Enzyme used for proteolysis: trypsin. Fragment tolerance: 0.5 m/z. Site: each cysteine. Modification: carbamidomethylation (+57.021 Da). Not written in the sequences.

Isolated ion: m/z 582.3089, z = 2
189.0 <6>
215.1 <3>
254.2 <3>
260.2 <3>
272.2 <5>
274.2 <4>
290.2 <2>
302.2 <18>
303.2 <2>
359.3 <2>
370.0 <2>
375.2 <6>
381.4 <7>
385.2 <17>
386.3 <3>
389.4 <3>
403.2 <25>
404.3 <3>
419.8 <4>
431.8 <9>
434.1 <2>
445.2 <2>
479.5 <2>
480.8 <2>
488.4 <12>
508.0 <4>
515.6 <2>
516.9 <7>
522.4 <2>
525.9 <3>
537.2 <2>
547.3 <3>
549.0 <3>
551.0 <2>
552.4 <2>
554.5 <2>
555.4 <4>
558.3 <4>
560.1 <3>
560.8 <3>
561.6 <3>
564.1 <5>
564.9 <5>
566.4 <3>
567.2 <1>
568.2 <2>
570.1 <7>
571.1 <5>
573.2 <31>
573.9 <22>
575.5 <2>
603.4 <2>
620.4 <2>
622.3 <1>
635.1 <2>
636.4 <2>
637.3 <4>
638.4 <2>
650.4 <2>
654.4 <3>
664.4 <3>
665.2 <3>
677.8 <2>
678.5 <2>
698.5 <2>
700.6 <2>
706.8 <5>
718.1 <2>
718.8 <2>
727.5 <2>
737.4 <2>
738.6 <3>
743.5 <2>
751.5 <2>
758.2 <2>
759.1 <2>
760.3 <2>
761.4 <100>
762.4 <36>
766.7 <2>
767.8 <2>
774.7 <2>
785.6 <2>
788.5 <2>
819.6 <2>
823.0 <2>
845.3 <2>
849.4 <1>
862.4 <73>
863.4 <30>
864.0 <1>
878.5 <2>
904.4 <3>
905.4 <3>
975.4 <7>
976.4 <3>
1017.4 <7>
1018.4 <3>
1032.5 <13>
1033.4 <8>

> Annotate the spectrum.
260.2 → y2 +LK
664.4 → y5 +FQE
761.4 → y6 +P
862.4 → y7 +T
431.8 → y7^2
975.4 → y8 +I
488.4 → y8^2
1032.5 → y9 +G
189.0 → b2 +MG
302.2 → b3 +I
403.2 → b4 +T
904.4 → b8
1017.4 → b9 +L
385.2 → b4-H2O
375.2 → a4
573.2 → precursor-H2O^2
386.3 → b4-H2O 13C
404.3 → b4 13C
762.4 → y6 13C
863.4 → y7 13C
976.4 → y8 13C
1018.4 → b9 13C
1033.4 → y9 13C

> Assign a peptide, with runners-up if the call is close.
MGITPFQELK (confidence 99%)

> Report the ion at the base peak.
Identity of m/z 761.4: y6 - the last 6 residues (PFQELK), charge 1+.

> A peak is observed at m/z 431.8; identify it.
At m/z 431.8: y7^2, corresponding to the last 7 residues (TPFQELK), charge 2+.

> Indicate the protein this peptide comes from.
Tumor protein D54 (CGI_10024680, K1R5P2), residues 119 to 128 (shared; other genes: 4).

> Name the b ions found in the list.
b2, b3, b4, b8 and b9.